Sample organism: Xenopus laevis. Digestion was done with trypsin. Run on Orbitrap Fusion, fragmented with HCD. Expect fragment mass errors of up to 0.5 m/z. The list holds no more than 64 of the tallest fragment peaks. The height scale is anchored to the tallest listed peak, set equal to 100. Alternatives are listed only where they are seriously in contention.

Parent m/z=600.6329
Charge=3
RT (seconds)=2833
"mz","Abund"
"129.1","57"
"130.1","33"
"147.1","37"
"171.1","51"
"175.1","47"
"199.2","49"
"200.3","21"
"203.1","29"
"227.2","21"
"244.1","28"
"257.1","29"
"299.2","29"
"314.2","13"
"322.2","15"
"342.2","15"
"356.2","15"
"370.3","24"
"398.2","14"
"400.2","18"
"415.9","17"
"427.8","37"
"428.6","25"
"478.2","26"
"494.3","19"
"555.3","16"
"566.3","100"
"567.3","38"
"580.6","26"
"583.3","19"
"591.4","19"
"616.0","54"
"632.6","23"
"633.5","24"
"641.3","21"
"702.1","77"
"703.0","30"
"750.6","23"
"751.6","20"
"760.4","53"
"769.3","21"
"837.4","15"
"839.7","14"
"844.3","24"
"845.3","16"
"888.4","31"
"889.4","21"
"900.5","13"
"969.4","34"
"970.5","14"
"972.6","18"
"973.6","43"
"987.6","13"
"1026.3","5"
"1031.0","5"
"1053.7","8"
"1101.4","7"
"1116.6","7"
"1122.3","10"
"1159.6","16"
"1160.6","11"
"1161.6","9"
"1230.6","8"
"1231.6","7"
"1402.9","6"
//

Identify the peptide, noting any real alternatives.
1. LGAGVGDAGDVQGHPFFR (prob. 99%)

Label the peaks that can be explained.
171.1 -> b2; 175.1 -> y1; 299.2 -> b4; 322.2 -> y2; 370.3 -> a5; 398.2 -> b5; 494.3 -> y8(2+); 566.3 -> y4; 567.3 -> y4+i; 580.6 -> y10(2+); 616.0 -> y11(2+); 641.3 -> b8; 702.1 -> y13(2+); 760.4 -> y6; 844.3 -> y17(2+); 888.4 -> y7; 889.4 -> y7+i; 969.4 -> y8-H2O; 987.6 -> y8; 1159.6 -> y10; 1160.6 -> y10+i; 1230.6 -> y11; 1231.6 -> y11+i